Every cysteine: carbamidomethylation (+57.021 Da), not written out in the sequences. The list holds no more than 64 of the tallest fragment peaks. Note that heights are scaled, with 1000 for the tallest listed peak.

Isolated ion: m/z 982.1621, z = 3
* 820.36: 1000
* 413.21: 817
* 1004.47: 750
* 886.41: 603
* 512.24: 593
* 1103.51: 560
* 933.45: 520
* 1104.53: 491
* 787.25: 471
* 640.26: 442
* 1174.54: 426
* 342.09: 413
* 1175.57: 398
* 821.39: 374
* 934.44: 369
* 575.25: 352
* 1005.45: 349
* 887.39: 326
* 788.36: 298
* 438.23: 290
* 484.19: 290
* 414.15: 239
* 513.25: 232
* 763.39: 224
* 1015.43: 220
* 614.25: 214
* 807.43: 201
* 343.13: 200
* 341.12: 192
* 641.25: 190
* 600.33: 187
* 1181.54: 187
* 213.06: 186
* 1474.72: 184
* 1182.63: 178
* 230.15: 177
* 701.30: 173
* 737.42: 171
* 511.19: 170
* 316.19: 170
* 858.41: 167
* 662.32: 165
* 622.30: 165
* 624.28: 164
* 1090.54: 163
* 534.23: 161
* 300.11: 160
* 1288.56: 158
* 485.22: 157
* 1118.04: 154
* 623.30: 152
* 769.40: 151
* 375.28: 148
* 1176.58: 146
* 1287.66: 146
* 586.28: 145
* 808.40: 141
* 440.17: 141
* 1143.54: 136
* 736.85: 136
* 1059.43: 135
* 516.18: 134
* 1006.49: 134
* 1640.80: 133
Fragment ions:
| m/z | ion |
|---|---|
| 820.36 | y8 |
| 413.21 | b4 |
| 1004.47 | y10 |
| 886.41 | b8 |
| 512.24 | b5 |
| 1103.51 | y11 |
| 933.45 | y9 |
| 1104.53 | y11 M+1 |
| 787.25 | b7 or y16++ |
| 640.26 | b6 |
| 1174.54 | y12 |
| 342.09 | b3 |
| 1175.57 | y12 M+1 |
| 821.39 | y8 M+1 |
| 934.44 | y9 M+1 |
| 575.25 | y5 |
| 1005.45 | y10 M+1 |
| 887.39 | b8 M+1 |
| 438.23 | y4 |
| 484.19 | a5 |
| 414.15 | b4 M+1 |
| 513.25 | b5 M+1 |
| 763.39 | y7 |
| 1015.43 | b9 |
| 641.25 | b6 M+1 |
| 213.06 | b2 |
| 737.42 | y15++ |
| 858.41 | a8 |
| 662.32 | y6 |
| 622.30 | b6-H2O |
| 769.40 | b7-H2O or y22+++ |
| 1287.66 | y13 |
| 1143.54 | b10 |
Call: PDEAVQFVEQTQVDALAVAIGTSHGAYK
Estimated probability: 99%
Modified residues: none | Monoisotopic mass: 2943.4614 Da | Cleavages seen: 19 of 27 | Species: Trichodesmium erythraeum | Residues whose order the peaks leave open: P1-D2, F7-V8, T11-V13, D14-A15, G25-K28

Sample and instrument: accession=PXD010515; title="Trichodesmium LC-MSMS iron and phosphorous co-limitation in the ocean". Derived from Trichodesmium erythraeum IMS101. Recorded for this sample: strain: IMS101. The digesting enzyme was trypsin. The peptides were measured on Orbitrap Fusion. Fragment tolerance: 0.5 m/z.